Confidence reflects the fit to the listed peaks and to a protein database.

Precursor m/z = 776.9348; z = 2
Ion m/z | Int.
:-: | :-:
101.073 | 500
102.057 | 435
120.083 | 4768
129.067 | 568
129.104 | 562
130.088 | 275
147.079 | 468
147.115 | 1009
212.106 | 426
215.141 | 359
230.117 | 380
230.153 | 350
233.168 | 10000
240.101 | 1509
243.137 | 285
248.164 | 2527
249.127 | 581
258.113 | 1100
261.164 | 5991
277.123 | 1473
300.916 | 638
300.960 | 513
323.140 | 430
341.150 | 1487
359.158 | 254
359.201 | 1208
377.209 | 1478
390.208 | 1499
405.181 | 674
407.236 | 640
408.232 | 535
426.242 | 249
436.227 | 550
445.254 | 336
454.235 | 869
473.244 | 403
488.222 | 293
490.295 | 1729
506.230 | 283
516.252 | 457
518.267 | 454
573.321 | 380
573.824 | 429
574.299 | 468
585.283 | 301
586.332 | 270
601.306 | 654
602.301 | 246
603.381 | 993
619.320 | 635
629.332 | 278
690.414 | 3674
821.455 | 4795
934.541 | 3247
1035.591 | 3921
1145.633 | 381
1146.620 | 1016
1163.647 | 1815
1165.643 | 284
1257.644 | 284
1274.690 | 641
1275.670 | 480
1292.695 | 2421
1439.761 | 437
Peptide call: LFEQTLMSLLETK
Reliability: 90%
Modifications: none
Theoretical neutral mass: 1551.8218 Da
Order not fixed by the main ion series: none
Ion assignments: imm. Q (101.073); imm. E (102.057); imm. F (120.083); y(1)-H2O (129.104); y(1)-NH3 (130.088); y(1) (147.115); int(QT-H2O) (212.106); int(TL) (215.141); int(QT) (230.117); y(2)-H2O (230.153); a(2) (233.168); int(EQ-H2O) (240.101); int(LE) (243.137); y(2) (248.164); int(FE-CO) (249.127); int(EQ) (258.113); b(2) (261.164); int(FE) (277.123); int(EQT-H2O) (341.150); int(EQT) (359.158); y(3)-H2O (359.201); y(3) (377.209); b(3) (390.208); int(FEQ) (405.181); int(LMSL) (445.254); y(4) (490.295); int(FEQT) (506.230); b(4) (518.267); y(10)-H2O++ (573.321); y(10)-H2O++ isotope (573.824); b(5)-H2O (601.306); y(5) (603.381); b(5) (619.320); y(6) (690.414); y(7) (821.455); y(8) (934.541); y(9) (1035.591); y(10)-H2O (1145.633); y(10)-NH3 (1146.620); y(10) (1163.647); y(11)-H2O (1274.690); y(11)-NH3 (1275.670); y(11) (1292.695); y(12) (1439.761)

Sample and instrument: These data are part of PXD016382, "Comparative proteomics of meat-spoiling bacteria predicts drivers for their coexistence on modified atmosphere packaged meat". Sample conditions: material: bacterial cells; medium: meat simulation medium; time: exponential growth phase. Digestion: trypsin. Fragmentation by HCD; spectra measured on Q Exactive HF-X.